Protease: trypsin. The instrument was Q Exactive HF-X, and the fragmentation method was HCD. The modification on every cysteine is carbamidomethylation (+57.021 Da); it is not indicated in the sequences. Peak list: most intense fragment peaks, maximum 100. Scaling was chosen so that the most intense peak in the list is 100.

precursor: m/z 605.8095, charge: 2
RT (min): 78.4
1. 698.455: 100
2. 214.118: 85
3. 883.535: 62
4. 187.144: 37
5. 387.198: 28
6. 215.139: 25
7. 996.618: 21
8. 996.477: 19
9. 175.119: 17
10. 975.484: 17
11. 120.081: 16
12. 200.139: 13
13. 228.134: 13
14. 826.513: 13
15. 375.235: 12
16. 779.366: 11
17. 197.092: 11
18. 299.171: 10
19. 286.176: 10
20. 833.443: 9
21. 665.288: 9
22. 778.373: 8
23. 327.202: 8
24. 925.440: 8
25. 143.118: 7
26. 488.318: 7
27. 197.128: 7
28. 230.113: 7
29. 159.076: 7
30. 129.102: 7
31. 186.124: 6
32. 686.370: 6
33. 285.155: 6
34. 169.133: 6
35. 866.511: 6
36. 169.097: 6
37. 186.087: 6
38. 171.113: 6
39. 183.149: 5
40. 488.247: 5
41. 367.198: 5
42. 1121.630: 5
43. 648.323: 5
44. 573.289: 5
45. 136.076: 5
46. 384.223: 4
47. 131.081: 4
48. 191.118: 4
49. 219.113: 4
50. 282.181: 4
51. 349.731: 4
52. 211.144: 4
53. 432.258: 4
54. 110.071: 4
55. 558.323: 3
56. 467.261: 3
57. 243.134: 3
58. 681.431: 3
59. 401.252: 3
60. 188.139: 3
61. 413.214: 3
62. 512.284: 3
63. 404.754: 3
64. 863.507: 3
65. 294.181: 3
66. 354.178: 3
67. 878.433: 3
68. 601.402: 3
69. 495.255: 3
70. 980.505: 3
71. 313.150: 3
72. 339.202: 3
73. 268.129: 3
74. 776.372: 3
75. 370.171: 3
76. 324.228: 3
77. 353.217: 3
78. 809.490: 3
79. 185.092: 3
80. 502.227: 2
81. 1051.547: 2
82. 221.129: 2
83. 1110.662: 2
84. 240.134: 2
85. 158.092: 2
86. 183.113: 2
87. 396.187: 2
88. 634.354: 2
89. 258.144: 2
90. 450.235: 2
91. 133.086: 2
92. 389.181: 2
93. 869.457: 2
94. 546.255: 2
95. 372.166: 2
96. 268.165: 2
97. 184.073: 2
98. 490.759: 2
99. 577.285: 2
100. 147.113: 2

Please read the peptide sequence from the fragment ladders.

With m/z 605.8095 and charge 2+, the precursor has a neutral mass of 1209.604 Da.

Reading the y ions from the C-terminus, with water plus a proton (19.018) as the start:
y1 175.119: +156.101 = R
y3 387.198: +212.079 = a mass that would fit D + P
y4 502.227: +115.029 = D
y5 665.288: +163.061 = Y
y6 778.373: +113.085 = L/I
y7 925.440: +147.067 = F
y8 996.477: +71.037 = A
Beyond the last y ion, up to the whole peptide (MH+): 214.13 = a mass that would fit L/I + T

b-ion series, N-terminus onward, starting at 1.007 (a proton):
b2 215.139: +214.132 = a mass that would fit L/I + T
b3 286.176: +71.037 = A

Partial sequence: (214.132 Da)AFLYD(212.079 Da)R. Read L as L or I.

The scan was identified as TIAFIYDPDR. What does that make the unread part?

Gap 214.132 -> TI (214.132)
Gap 212.079 -> PD (212.080)
Calculated mass 1209.603 Da; observed 1209.604 Da.

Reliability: firm
Fragment assignments: 175.119 [y1] | 387.198 [y3] | 502.227 [y4] | 665.288 [y5] | 778.373 [y6] | 925.440 [y7] | 996.477 [y8] | 215.139 [b2] | 286.176 [b3] | 158.092 [y1-17] | 370.171 [y3-17] | 197.128 [b2-18] | 268.165 [b3-18] | 187.144 [a2] | 120.081 [F immonium] | 136.076 [Y immonium]
Likely interfering peptide: VNIGQPIISIR (2+, m/z 605.37): 214.118 [b2] | 327.202 [b3] | 375.235 [y3] | 384.223 [b4] | 488.318 [y4] | 512.284 [b5] | 601.402 [y5] | 698.455 [y6] | 826.513 [y7] | 883.535 [y8] | 996.618 [y9] | 1110.662 [y10]